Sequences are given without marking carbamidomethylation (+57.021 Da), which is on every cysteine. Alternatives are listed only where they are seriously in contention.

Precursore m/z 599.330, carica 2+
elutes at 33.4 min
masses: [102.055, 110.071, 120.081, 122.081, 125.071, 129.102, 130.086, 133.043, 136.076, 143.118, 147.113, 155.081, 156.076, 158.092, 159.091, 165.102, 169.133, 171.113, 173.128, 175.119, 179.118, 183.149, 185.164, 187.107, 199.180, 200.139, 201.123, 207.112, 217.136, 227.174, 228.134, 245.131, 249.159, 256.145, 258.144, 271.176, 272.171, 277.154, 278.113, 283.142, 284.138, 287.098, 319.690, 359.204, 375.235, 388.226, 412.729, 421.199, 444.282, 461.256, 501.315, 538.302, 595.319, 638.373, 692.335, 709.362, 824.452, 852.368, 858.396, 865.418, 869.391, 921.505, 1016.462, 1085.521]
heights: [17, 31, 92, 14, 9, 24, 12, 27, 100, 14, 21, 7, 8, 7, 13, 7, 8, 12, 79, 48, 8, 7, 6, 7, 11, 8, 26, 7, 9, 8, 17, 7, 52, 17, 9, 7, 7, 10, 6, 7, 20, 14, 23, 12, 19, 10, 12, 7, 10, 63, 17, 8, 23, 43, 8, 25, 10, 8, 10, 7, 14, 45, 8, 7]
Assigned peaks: Imm-H (110.071); Imm-Y (136.076); y(1)-NH3 (158.092); Imm-W (159.091); y(1) (175.119); a(2) (249.159); int. PW-CO (256.145); b(2) (277.154); int. PW (284.138); y(5)++ (319.690); y(3) (388.226); y(6)++ (412.729); int. PWH (421.199); y(7)++ (461.256); y(4) (501.315); y(5) (638.373); y(6) (824.452); y(7) (921.505)
What it could be:
1) YIPWHIVNR | 99%
Monoisotopic mass: 1196.6455 Da
Intensity explained: 44%
Bond coverage: 6 of 8
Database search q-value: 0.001

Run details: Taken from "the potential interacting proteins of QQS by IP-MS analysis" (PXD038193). The origin of the sample is Arabidopsis thaliana. Sample conditions: material: anthers; time: flower stage 12-15; genotype: wild type; extract: anti-FLAG immunoprecipitation. Digestion of the proteins employed trypsin. MS instrument: LTQ | fragmentation: HCD.